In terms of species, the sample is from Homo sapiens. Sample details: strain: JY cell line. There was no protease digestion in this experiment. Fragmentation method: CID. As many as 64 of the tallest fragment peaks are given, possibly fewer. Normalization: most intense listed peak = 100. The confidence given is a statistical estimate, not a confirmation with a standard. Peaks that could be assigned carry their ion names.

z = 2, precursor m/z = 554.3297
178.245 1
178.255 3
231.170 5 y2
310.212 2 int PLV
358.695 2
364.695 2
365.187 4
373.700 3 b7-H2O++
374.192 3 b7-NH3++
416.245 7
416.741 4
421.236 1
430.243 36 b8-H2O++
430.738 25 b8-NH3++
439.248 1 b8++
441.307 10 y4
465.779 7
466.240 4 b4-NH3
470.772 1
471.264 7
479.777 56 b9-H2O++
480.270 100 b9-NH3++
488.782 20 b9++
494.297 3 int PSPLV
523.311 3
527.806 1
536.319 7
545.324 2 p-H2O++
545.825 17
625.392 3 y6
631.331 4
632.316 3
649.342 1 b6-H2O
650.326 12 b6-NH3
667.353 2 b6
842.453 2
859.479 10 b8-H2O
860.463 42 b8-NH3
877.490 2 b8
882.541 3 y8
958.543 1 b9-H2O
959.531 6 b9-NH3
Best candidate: QPRTPSPLVL (0.99)
PTMs: none; Chemical formula: C50H86N14O14; Matched intensity: 82%; Backbone bonds with an ion: 5 of 9; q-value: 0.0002; Protein: Lymphocyte-specific protein 1 (LSP1, P33241); Taxon: Homo sapiens; Observed mass: 1106.645 Da